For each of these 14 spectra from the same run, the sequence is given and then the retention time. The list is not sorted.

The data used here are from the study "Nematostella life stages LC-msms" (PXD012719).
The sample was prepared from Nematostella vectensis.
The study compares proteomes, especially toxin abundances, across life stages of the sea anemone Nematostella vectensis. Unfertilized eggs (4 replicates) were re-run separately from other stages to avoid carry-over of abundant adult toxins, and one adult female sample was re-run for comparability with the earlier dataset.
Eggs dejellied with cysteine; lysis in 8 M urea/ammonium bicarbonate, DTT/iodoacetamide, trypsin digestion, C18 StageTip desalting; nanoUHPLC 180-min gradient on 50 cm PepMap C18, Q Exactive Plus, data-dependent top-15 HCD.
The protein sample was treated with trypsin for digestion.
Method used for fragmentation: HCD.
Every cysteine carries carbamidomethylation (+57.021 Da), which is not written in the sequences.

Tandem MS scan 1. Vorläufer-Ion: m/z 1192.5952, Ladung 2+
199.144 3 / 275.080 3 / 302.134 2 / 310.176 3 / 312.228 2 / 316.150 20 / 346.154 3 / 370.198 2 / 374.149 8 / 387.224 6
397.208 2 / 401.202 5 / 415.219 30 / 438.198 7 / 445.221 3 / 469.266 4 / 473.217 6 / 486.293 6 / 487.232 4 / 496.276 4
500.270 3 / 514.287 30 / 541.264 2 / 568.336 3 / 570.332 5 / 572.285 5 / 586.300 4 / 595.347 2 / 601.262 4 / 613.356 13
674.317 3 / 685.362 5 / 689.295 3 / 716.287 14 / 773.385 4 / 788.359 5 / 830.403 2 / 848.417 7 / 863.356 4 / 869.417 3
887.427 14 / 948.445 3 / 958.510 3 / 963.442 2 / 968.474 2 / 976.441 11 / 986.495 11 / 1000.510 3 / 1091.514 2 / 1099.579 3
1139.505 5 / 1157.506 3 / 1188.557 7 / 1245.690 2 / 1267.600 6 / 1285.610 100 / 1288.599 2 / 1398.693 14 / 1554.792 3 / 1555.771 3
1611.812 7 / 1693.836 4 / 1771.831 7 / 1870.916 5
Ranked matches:
1. SDIVVVCGGVIPPQDYDFLYK (confidence 99%)
Marked peaks:
199.144  int(VV)
275.080  int(CGG)
310.176  y2
312.228  int(IVV)
316.150  b3
374.149  int(VCGG)
387.224  a4
397.208  b4-18
415.219  b4
438.198  int(PPQD)
486.293  a5
496.276  b5-18
514.287  b5
570.332  y4
595.347  b6-18
601.262  int(PPQDY)
613.356  b6
685.362  y5
716.287  int(PPQDYD)
773.385  b7
830.403  b8
848.417  y6
869.417  b9-18
887.427  b9
963.442  y7
968.474  b10-18
986.495  b10
1091.514  y8
1099.579  b11
1188.557  y9
1267.600  y10-18
1285.610  y10
1398.693  y11
1554.792  y13
1611.812  y14
1771.831  y15
1870.916  y16
RT: 126.3 min

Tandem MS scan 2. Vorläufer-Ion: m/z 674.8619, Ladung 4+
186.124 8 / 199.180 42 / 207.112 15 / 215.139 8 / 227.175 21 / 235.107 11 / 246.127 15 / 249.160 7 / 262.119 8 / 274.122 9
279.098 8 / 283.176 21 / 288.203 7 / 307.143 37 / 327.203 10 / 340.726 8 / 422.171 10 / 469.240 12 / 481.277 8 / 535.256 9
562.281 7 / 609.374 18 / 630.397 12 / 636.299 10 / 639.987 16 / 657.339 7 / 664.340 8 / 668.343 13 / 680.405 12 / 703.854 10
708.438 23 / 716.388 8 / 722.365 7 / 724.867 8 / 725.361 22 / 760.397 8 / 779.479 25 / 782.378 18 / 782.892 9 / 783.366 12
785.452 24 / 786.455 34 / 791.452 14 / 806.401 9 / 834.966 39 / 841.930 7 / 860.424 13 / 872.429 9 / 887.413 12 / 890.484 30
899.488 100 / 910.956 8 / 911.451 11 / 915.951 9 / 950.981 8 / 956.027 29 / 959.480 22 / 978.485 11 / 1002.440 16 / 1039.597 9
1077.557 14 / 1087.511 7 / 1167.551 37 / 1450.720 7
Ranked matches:
1. VKVAGPGVAPTGVNPGKPTWFTIDCK (confidence 99%)
Marked peaks:
283.176  int(PGK)
307.143  y2
327.203  int(KPT)
422.171  y3
469.240  int(PTGVN)
481.277  int(PGKPT)
535.256  y4
609.374  b7
636.299  y5
639.987  y17^3
708.438  b8
725.361  y12^2
779.479  b9
782.378  y13^2
783.366  y6
860.424  y15^2
910.956  y16^2
911.451  y16^2 13C
950.981  y17-17^2
959.480  y17^2
1167.551  y9
RT: 84.6 min

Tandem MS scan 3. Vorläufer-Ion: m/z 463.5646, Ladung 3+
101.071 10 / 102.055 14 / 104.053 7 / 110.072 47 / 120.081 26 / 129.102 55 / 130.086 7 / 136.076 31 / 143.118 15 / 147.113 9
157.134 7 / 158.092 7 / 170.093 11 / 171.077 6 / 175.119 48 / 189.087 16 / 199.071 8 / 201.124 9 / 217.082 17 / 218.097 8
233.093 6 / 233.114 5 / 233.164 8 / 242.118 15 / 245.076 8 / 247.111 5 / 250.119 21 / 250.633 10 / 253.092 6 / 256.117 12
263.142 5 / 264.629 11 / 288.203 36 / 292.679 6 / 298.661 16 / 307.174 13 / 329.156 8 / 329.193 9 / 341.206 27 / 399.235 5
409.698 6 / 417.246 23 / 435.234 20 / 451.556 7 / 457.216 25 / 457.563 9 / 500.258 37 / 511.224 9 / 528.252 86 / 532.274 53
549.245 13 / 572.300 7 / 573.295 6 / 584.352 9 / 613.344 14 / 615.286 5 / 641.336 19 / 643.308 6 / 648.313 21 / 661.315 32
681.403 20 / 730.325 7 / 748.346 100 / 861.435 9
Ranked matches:
1. GRDQALSEDELR (confidence 99%)
Marked peaks:
101.071  imm(Q)
102.055  imm(E)
158.092  y1-17
175.119  y1
189.087  int(SE-28)
199.071  int(SE-18)
201.124  int(LS)
217.082  int(SE)
245.076  int(ED)
256.117  b5-17^2
264.629  b5^2
288.203  y2
329.156  b3
399.235  y3-18
417.246  y3
457.216  b4
457.563  precursor-18^3
500.258  a5
511.224  b5-17
528.252  b5
532.274  y4
613.344  a6
641.336  b6
643.308  y5-18
661.315  y5
748.346  y6
861.435  y7
RT: 50.9 min

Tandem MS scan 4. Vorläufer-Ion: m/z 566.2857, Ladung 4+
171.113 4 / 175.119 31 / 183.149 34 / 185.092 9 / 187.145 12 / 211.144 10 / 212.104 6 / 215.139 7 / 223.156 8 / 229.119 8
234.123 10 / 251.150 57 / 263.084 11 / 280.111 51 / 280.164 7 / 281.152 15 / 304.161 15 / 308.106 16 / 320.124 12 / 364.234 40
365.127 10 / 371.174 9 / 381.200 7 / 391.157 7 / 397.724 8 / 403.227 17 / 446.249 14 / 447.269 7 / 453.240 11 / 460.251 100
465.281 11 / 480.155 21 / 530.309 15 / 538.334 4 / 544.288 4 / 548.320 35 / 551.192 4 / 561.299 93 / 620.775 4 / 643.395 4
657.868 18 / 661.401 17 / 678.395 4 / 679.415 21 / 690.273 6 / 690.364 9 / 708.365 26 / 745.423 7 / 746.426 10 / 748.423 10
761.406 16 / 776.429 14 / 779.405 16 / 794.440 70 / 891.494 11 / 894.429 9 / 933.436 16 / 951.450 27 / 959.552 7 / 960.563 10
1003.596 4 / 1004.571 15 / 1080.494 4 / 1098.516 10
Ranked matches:
1. LHLTTIDPICFGDAFTGVER (confidence 99%)
Marked peaks:
175.119  y1
183.149  int(PI-28)
187.145  int(LT-28)
211.144  int(PI)
215.139  int(LT)
223.156  a2
229.119  int(ID)
251.150  b2
280.111  int(CF-28)
281.152  y5^2
304.161  y2
308.106  int(CF)
320.124  int(FGD)
364.234  b3
365.127  int(CFG)
371.174  int(PIC)
381.200  y7-18^2
391.157  int(FGDA)
397.724  b7^2
403.227  y3
446.249  b8^2
447.269  b4-18
460.251  y4
465.281  b4
480.155  int(CFGD)
548.320  b5-18
561.299  y5
620.775  y11-18^2
661.401  b6-18
679.415  b6
690.364  y6-18
708.365  y6
776.429  b7-18
779.405  y7
794.440  b7
891.494  b8
894.429  y8
933.436  y9-18
951.450  y9
1004.571  b9
1098.516  y10
RT: 117.3 min

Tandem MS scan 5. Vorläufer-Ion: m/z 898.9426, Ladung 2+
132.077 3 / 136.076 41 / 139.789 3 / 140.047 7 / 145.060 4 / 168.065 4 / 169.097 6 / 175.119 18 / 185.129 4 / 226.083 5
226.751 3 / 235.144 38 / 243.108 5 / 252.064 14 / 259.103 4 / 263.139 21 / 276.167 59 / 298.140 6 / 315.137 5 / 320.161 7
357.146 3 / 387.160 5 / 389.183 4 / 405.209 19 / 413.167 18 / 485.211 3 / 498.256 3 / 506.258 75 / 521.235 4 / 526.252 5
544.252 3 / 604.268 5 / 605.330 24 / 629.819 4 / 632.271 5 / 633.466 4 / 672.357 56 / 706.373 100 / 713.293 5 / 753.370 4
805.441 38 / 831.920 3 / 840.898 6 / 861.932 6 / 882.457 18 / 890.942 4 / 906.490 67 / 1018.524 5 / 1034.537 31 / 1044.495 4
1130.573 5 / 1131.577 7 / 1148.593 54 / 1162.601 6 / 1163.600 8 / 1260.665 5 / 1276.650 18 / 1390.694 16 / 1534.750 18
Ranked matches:
1. VYGSNQNQTVTVTETR (confidence 99%)
Marked peaks:
136.076  imm(Y)
145.060  int(GS)
175.119  y1
235.144  a2
243.108  int(NQ)
259.103  int(GSN)
263.139  b2
276.167  y2
320.161  b3
387.160  int(GSNQ)
389.183  b4-18
405.209  y3
485.211  int(NQNQ)
506.258  y4
521.235  b5
605.330  y5
629.819  y11-18^2
632.271  b6-17
706.373  y6
805.441  y7
840.898  y15-17^2
906.490  y8
1130.573  y10-18
1131.577  y10-18 13C
1148.593  y10
1276.650  y11
1390.694  y12
1534.750  y14
RT: 52.8 min

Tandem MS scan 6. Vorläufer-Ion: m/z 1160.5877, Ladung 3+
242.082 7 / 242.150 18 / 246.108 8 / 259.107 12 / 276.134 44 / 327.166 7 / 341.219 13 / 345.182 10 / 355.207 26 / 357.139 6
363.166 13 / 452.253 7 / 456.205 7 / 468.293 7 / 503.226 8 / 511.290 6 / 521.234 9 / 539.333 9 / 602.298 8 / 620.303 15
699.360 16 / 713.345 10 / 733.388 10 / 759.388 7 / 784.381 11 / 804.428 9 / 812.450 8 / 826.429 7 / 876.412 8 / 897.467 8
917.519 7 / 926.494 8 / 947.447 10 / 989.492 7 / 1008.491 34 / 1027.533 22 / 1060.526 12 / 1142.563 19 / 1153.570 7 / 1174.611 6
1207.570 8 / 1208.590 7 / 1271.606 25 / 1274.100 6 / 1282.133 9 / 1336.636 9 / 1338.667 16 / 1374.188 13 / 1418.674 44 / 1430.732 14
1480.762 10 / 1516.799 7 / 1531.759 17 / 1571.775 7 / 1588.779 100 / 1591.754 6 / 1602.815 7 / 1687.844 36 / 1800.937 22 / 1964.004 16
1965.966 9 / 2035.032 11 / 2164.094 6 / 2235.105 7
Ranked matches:
1. FQSSAVLALQEAAEAYLVGLFEDTNLCAIHAK (confidence 99%)
Marked peaks:
242.150  int(LQ)
246.108  int(SSA)
259.107  b2-17
276.134  b2
355.207  y3
363.166  b3
468.293  y4
503.226  b5-18
521.234  b5
539.333  y5
602.298  b6-18
620.303  b6
699.360  y6
733.388  b7
804.428  b8
812.450  y7
917.519  b9
926.494  y8
1027.533  y9
1142.563  y10
1153.570  y21^2
1174.611  b11
1271.606  y11
1282.133  y23^2
1338.667  y24^2
1374.188  y25^2
1418.674  y12
1430.732  y26^2
1531.759  y13
1588.779  y14
1602.815  y30^2
1687.844  y15
1800.937  y16
1964.004  y17
2035.032  y18
2164.094  y19
2235.105  y20
RT: 172.1 min

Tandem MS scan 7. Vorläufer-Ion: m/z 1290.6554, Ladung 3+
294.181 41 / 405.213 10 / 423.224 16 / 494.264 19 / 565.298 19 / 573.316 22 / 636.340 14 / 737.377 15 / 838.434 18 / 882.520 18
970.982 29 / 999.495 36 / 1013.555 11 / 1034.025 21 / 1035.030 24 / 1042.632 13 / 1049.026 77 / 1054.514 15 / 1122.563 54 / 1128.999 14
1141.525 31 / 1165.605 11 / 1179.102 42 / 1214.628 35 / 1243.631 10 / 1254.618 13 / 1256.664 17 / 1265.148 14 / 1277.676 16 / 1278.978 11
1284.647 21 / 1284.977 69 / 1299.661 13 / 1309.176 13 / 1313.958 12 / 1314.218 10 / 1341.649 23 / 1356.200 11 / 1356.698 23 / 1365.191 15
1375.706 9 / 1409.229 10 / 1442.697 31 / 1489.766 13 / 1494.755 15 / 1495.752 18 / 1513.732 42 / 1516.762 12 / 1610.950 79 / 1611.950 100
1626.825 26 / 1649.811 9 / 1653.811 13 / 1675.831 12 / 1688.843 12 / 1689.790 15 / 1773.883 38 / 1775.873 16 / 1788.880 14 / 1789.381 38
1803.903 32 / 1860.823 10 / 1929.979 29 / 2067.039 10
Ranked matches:
1. RPYGVPLVMQSFNWQHGVFLATSLSSETTAAAEFK (confidence 99%)
Marked peaks:
294.181  y2
405.213  y3-18
423.224  y3
494.264  y4
565.298  y5
573.316  b5
636.340  y6
737.377  y7
838.434  y8
882.520  b8
970.982  b16^2
999.495  b17^2
1013.555  b9
1034.025  y20^2
1049.026  b18^2
1054.514  y10
1122.563  b19^2
1141.525  y11
1179.102  b20^2
1214.628  b21^2
1254.618  y12
1265.148  b22^2
1284.647  precursor-18^3
1284.977  precursor-17^3
1299.661  b23-18^2
1341.649  y13
1356.200  b24-18^2
1356.698  b24-17^2
1365.191  b24^2
1375.706  b12
1442.697  y14
1489.766  b13
1495.752  y15-18
1513.732  y15
1516.762  b27^2
1626.825  y16
1675.831  b14
1688.843  b31^2
1773.883  y17
1788.880  b33^2
1789.381  b33^2 13C
1803.903  b15
1929.979  y19
2067.039  y20
RT: 132.3 min

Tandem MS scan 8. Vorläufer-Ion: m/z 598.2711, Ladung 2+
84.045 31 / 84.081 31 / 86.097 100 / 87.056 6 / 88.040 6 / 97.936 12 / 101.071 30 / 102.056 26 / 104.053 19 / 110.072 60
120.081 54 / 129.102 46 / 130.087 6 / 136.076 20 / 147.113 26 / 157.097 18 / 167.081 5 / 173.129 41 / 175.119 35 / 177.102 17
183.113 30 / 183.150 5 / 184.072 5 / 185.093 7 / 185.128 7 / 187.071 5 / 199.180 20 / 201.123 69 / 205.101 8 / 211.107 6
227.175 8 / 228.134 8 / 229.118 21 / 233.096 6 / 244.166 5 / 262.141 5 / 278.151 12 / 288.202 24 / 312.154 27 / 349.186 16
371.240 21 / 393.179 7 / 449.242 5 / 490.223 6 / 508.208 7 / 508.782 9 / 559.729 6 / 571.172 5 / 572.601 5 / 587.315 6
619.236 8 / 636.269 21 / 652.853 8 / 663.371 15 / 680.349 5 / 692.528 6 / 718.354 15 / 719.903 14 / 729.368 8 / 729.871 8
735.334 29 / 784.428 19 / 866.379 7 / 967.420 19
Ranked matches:
1. EVTMVQDDMK (confidence 99%)
Marked peaks:
84.045  imm(E-18)
84.081  imm(K-17)
88.040  imm(D)
101.071  imm(Q)
102.056  a1
104.053  imm(M)
129.102  y1-18
130.087  y1-17
147.113  y1
201.123  a2
211.107  b2-18
229.118  b2
278.151  y2
312.154  b3-18
393.179  y3
508.208  y4
619.236  y5-17
636.269  y5
735.334  y6
866.379  y7
967.420  y8
RT: 57.3 min

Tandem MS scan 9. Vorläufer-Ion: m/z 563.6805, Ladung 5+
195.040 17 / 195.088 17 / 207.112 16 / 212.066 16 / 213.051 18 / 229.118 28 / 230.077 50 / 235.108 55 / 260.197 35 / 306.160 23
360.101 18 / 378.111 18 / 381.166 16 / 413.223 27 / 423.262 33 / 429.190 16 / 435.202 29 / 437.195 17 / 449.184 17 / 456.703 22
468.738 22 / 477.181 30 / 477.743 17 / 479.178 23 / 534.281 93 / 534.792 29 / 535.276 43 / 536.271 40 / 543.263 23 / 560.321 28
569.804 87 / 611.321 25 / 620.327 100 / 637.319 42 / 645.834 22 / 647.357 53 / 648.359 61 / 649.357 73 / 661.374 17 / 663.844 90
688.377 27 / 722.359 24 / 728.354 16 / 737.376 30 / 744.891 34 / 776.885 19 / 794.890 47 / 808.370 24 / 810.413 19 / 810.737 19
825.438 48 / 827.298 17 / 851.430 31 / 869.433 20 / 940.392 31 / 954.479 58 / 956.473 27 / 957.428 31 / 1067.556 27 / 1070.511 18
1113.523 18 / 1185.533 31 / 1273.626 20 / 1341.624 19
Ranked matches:
1. GVDNSFGHWLLDFSTAIEHQHYIK (confidence 99%)
Marked peaks:
195.088  int(GH)
207.112  int(SF-28)
229.118  int(LD)
230.077  int(DN)
235.108  int(SF)
260.197  y2
381.166  int(GHW)
413.223  y6^2
423.262  y3
429.190  int(QHY)
468.738  y7-18^2
477.743  y7^2
534.281  y8^2
560.321  y4
569.804  y9^2
611.321  y10-18^2
620.327  y10^2
663.844  y11^2
688.377  y5
737.376  y12^2
794.890  y13^2
810.413  y20^3
825.438  y6
851.430  y14^2
954.479  y7
1067.556  y8
1113.523  b10
1341.624  b12
RT: 129.6 min

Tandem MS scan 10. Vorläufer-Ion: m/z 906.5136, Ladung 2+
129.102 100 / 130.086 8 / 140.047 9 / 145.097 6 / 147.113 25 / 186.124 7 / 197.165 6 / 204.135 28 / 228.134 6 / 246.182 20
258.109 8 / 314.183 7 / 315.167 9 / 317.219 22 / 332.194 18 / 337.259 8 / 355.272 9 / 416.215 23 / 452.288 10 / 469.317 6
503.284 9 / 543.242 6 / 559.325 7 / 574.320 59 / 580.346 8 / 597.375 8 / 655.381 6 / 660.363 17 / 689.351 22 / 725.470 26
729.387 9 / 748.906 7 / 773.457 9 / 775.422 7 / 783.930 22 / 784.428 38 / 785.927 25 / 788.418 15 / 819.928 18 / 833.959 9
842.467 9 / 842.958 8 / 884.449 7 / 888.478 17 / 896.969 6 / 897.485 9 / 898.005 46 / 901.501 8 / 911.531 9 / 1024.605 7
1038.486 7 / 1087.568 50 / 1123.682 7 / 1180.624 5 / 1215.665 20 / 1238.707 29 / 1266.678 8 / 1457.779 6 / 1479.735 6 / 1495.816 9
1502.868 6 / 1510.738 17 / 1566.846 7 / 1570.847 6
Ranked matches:
1. KLLNQKGELVDAGEAVK (confidence 99%)
Marked peaks:
129.102  y1-18
130.086  y1-17
147.113  y1
186.124  int(KG)
228.134  int(LN)
246.182  y2
258.109  int(AGE)
314.183  int(QKG)
315.167  int(KGE)
317.219  y3
337.259  b3-18
355.272  b3
452.288  b4-17
469.317  b4
503.284  y5
574.320  y6
580.346  b5-17
597.375  b5
655.381  b12^2
689.351  y7
725.470  b6
729.387  y14^2
775.422  b15-17^2
783.930  b15^2
784.428  b15^2 13C
785.927  y15^2
788.418  y8
833.959  y16-17^2
842.467  y16^2
898.005  precursor-17^2
901.501  y9
911.531  b8
1024.605  b9
1087.568  y11
1123.682  b10
1215.665  y12
1238.707  b11
1457.779  y14
1495.816  b14
1566.846  b15
1570.847  y15
RT: 53.1 min

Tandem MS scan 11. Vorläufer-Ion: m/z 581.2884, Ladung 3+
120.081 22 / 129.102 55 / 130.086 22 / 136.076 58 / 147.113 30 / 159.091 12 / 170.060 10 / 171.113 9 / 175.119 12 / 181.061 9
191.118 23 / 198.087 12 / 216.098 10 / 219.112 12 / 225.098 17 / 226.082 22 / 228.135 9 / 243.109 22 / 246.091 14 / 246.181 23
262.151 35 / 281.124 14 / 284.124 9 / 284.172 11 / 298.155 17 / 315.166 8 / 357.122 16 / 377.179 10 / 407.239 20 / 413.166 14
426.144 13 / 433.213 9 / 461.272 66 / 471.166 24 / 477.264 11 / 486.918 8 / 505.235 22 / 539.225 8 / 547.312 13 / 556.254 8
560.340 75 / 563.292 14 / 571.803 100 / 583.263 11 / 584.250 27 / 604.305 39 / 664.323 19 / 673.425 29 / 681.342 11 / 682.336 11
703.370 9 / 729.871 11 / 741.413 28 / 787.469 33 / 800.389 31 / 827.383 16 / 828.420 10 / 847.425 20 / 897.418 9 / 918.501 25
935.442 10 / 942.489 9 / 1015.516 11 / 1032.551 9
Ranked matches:
1. WKPGEEPAGSVVQDSR (confidence 99%)
Marked peaks:
159.091  imm(W)
175.119  y1
262.151  y2
298.155  b2-17
377.179  y3
505.235  y4
604.305  y5
703.370  y6
847.425  y8
1015.516  y10
RT: 56.6 min

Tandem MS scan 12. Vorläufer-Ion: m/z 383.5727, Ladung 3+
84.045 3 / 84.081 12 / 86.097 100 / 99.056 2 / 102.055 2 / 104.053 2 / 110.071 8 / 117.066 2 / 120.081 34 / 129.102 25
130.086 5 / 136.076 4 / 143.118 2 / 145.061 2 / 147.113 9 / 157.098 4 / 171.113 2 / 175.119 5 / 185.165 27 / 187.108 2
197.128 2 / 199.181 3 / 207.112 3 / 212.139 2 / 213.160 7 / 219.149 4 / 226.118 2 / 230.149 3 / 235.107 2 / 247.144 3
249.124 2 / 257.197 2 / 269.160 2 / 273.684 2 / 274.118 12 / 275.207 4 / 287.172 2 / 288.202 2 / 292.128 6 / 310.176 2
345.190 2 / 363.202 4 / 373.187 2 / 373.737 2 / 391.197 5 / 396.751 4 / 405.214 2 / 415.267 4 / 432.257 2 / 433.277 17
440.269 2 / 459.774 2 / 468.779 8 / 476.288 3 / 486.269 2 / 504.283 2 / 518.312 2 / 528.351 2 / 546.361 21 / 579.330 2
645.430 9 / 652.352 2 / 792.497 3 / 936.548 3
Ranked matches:
1. IVGSFVIGTKK (confidence 99%)
Marked peaks:
84.081  imm(K-17)
86.097  imm(L/I)
117.066  int(GS-28)
120.081  imm(F)
129.102  y1-18
130.086  y1-17
143.118  int(IG-28)
145.061  int(GS)
147.113  y1
157.098  int(VG)
171.113  int(IG)
185.165  a2
207.112  int(SF-28)
212.139  int(TK-18)
213.160  b2
219.149  int(FV-28)
230.149  int(TK)
235.107  int(SF)
247.144  int(FV)
257.197  y2-18
269.160  int(GTK-18)
273.684  y5^2
274.118  int(GSF-18)
275.207  y2
287.172  int(GTK)
292.128  int(GSF)
391.197  int(VGSF)
396.751  y7^2
415.267  y4-18
433.277  y4
440.269  y8^2
459.774  y9-18^2
468.779  y9^2
476.288  a5
486.269  b5-18
504.283  b5
518.312  y10^2
528.351  y5-18
546.361  y5
645.430  y6
792.497  y7
936.548  y9
RT: 56.9 min

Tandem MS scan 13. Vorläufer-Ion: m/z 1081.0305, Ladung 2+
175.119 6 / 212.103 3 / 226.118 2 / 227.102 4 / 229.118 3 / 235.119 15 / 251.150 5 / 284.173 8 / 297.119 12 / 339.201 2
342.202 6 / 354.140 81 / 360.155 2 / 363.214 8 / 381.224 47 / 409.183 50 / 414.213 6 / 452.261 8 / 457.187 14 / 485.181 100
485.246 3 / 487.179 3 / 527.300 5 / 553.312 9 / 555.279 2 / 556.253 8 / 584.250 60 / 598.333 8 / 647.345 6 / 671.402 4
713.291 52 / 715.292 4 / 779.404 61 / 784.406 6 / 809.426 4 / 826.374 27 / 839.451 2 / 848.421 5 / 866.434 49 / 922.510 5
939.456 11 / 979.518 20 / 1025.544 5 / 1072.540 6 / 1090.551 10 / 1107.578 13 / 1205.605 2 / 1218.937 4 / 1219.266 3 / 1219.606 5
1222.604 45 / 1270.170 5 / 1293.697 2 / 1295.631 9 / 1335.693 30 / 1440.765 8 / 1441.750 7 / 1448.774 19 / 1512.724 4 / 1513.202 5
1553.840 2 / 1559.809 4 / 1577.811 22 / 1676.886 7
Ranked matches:
1. [Gln->pyro-Glu]-QGQGMVELLDQLSPETAPHK (confidence 99%)
Marked peaks:
227.102  int(PE)
229.118  int(VE)
235.119  int(PH)
284.173  y2
297.119  b3
342.202  int(VEL)
354.140  b4
363.214  y3-18
381.224  y3
452.261  y4
457.187  a5
485.181  b5
553.312  y5
556.253  a6
584.250  b6
713.291  b7
779.404  y7
826.374  b8
848.421  y8-18
866.434  y8
939.456  b9
979.518  y9
1090.551  y10-17
1107.578  y10
1222.604  y11
1295.631  b12
1335.693  y12
1448.774  y13
1559.809  y14-18
1577.811  y14
1676.886  y15
RT: 130.5 min

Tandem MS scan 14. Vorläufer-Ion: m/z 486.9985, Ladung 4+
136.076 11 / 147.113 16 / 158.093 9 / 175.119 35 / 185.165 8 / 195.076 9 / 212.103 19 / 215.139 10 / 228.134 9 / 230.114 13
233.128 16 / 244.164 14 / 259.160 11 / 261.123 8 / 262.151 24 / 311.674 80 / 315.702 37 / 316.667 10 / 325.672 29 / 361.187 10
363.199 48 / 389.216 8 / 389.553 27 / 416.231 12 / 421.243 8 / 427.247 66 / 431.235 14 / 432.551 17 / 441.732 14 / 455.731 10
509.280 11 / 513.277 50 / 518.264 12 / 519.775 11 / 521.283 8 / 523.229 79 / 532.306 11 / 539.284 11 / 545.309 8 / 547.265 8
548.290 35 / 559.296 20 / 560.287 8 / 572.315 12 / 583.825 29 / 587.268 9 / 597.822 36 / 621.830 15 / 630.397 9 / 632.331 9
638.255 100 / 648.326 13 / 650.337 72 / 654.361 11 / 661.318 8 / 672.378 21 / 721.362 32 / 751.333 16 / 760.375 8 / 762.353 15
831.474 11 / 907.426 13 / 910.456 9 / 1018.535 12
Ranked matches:
1. AGRLDHPYKGVIDCTSR (confidence 99%)
Marked peaks:
136.076  imm(Y)
158.093  y1-17
175.119  y1
233.128  int(PY-28)
261.123  int(PY)
262.151  y2
316.667  b6-18^2
325.672  b6^2
363.199  y3
389.216  int(PYK)
432.551  y11^3
455.731  b8^2
513.277  b5
518.264  y9^2
519.775  b9^2
523.229  y4
539.284  b10-18^2
545.309  int(PYKGV)
548.290  b10^2
597.822  b11^2
632.331  b6-18
638.255  y5
648.326  y11^2
650.337  b6
654.361  b12^2
751.333  y6
907.426  y8
910.456  b8
RT: 49.7 min